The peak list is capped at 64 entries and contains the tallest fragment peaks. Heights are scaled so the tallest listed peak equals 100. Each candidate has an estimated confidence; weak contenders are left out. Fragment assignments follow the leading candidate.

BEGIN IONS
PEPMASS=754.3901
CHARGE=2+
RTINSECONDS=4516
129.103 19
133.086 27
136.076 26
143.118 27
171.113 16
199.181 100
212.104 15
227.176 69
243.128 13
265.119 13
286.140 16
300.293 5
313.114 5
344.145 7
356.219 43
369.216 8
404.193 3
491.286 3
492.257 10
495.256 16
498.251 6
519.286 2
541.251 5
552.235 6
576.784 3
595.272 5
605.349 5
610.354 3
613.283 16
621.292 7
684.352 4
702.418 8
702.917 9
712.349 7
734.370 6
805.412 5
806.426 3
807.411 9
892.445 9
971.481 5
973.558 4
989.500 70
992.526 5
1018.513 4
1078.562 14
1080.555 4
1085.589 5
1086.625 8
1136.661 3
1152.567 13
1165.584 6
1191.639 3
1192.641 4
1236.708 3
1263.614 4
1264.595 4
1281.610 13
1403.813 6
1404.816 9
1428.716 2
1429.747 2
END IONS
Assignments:
492.257  y4
621.292  y5 +E
734.370  y6 +L
805.412  y7 +A
892.445  y8 +S
989.500  y9 +P
495.256  y9^2
1152.567  y10 +Y
576.784  y10^2
1281.610  y11 +E
227.176  b2 +LI
356.219  b3 +E
519.286  b4 +Y
129.103  y1-18
971.481  y9-18
1263.614  y11-18
1264.595  y11-17
199.181  a2
491.286  a4
344.145  internal EDV
369.216  internal PSAL
613.283  internal PSALED
136.076  imm(Y)
Peptide matches:
* LIEYPSALEDVMK 0.99
Calculated mass: 1506.7640 Da
Mass error: +1.1 ppm
Explained intensity: 61%
Backbone bonds with an ion: 8 of 12
Protein's organism: Plasmodium falciparum
Precursor neutral mass: 1506.766 Da
Order taken from the database: D10-K13

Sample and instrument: Organism of origin: Plasmodium falciparum 3D7. Conditions of this sample: strain: 3D7. Digest: trypsin. Spectra were acquired by HCD fragmentation; the instrument was Q Exactive HF-X.